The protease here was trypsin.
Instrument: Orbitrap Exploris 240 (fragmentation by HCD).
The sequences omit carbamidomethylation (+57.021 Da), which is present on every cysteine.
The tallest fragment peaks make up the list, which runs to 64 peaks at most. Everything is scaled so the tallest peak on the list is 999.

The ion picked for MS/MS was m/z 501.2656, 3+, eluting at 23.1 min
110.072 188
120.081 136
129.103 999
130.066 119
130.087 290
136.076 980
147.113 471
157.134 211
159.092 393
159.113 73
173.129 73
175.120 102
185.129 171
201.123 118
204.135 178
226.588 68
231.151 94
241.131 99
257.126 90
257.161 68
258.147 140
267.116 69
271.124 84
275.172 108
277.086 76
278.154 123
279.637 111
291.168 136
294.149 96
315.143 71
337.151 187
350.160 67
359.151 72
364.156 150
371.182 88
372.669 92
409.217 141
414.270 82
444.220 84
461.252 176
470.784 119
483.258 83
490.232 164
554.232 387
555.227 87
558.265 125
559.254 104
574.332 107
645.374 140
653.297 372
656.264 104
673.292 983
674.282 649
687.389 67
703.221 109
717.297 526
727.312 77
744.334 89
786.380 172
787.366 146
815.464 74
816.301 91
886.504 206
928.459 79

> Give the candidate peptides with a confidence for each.
1) KYEHGEIAIWQK (almost certain)

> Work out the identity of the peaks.
mz,ion
110.072,Imm-H
129.103,y(1)-H2O
130.087,y(1)-NH3
136.076,Imm-Y
147.113,y(1)
159.092,Imm-W
257.161,y(2)-H2O
258.147,y(2)-NH3
271.124,b(4)-NH3++
275.172,y(2)
279.637,b(4)++
364.156,b(6)-NH3++
372.669,b(6)++
444.220,y(3)-NH3
461.252,y(3)
558.265,b(4)
574.332,y(4)
645.374,y(5)
727.312,b(6)-NH3
744.334,b(6)
928.459,b(8)